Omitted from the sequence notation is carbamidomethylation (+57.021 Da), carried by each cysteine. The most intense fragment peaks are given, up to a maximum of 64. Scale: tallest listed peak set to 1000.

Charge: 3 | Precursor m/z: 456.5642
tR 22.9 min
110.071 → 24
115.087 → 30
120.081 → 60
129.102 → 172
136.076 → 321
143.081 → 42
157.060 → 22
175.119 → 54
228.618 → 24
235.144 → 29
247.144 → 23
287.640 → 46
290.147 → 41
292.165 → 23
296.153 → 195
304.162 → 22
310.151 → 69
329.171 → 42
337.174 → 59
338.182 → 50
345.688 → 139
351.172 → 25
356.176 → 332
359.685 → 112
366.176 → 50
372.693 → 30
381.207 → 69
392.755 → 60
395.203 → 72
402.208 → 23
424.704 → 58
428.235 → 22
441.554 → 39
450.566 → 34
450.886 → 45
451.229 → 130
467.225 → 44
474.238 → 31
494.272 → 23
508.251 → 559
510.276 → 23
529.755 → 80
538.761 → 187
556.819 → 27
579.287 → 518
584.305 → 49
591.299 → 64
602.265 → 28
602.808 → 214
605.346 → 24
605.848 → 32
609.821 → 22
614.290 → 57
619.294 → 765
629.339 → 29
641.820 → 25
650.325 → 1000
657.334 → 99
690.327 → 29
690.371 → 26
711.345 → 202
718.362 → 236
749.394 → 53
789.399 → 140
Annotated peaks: 115.087 (internal AA-CO), 120.081 (imm F), 136.076 (imm Y), 143.081 (internal AA), 175.119 (y1), 228.618 (b4++), 290.147 (y5++), 304.162 (y2), 310.151 (b5++), 351.172 (b6-NH3++), 359.685 (b6++), 395.203 (b7++), 450.886 (precursor-NH3+++), 451.229 (y3), 508.251 (y4), 579.287 (y5), 591.299 (a5), 602.265 (b5-NH3), 619.294 (b5), 650.325 (y6), 690.371 (a6), 718.362 (b6), 749.394 (y7), 789.399 (b7)
Candidate: NRGQYVAAGFER 99%
Modified residues: none
Mass error: -2.5 ppm
Explained intensity: 62%
Neutral mass: 1366.671 Da
Residues whose order the peaks leave open: N1-Q4

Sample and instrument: Recorded for this sample: run type: standard. Fragmentation type: HCD. No biological sample was used; the peptides were synthesised.